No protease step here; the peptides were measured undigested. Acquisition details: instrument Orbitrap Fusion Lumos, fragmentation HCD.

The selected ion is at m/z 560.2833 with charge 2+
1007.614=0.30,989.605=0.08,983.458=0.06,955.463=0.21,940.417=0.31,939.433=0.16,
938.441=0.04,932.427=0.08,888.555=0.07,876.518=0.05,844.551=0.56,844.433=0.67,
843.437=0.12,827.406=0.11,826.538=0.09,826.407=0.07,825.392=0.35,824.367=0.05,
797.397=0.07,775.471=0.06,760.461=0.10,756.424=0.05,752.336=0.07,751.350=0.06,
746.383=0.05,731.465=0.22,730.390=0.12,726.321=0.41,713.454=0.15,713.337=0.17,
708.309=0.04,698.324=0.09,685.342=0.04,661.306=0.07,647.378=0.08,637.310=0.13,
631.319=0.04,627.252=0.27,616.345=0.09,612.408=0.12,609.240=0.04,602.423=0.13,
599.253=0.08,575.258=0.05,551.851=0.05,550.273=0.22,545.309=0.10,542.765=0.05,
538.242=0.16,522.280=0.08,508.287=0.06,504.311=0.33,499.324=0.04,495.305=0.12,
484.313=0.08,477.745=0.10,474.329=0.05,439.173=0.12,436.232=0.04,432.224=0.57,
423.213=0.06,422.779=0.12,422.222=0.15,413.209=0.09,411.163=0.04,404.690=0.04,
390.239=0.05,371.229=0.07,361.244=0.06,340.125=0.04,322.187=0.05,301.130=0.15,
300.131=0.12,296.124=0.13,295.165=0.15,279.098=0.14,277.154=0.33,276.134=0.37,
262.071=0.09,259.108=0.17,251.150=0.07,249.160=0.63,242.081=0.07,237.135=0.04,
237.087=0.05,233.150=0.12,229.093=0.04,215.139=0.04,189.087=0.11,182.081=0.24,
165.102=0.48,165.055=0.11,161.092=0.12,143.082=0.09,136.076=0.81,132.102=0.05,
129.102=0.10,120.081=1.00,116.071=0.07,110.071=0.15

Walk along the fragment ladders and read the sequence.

The precursor ion at m/z 560.2833 carries charge 2+, so its neutral mass is 1118.552 Da.

The y ions, taken from the C-terminus, build up from water plus a proton (19.018):
y1 132.102: +113.084 = L/I
y2 295.165: +163.063 = Y
y3 432.224: +137.059 = H
y4 545.309: +113.085 = L/I
y5 616.345: +71.036 = A
y6 730.390: +114.045 = N
y7 844.433: +114.043 = N
From the final y ion to the whole peptide (MH+): 275.13 = a mass that would fit F + Q, or K + M(+15.99)

b series, read from the N-terminus, beginning at a proton (1.007):
b2 276.134: +275.127 = a mass that would fit F + Q, or K + M(+15.99)
b ion 575.258: +299.124 = unidentified residues

What the steps support is [gap 275.127]NNALHYL; they leave the rest open. Mass does not tell L from I, so L stands for either.

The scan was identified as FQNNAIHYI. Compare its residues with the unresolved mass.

275.127 Da is FQ, whose residues add up to 275.127.
The whole peptide comes to 1118.551 Da, against 1118.552 measured.

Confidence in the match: confident
Explained peaks: H immonium = 110.07 | F immonium = 120.08 | y1 = 132.10 | Y immonium = 136.08 | b2-NH3 = 259.11 | b2 = 276.13 | y2 = 295.17 | internal-NNA = 300.13 | internal-AIH = 322.19 | b7-NH3++ = 404.69 | y3 = 432.22 | internal-NAIH = 436.23 | y4 = 545.31 | b5 = 575.26 | y5 = 616.35 | y6 = 730.39 | y7-NH3 = 827.41 | y7 = 844.43 | y8-NH3 = 955.46
Probable co-eluting peptide: IYLEKLKTI [z=2] - y2 = 233.15 | b2 = 277.15 | y3 = 361.24 | b3 = 390.24 | y4 = 474.33 | y5 = 602.42 | b5 = 647.38 | y6 = 731.47 | b6 = 760.46 | y7 = 844.55 | b7 = 888.56 | b8 = 989.61 | y8 = 1007.61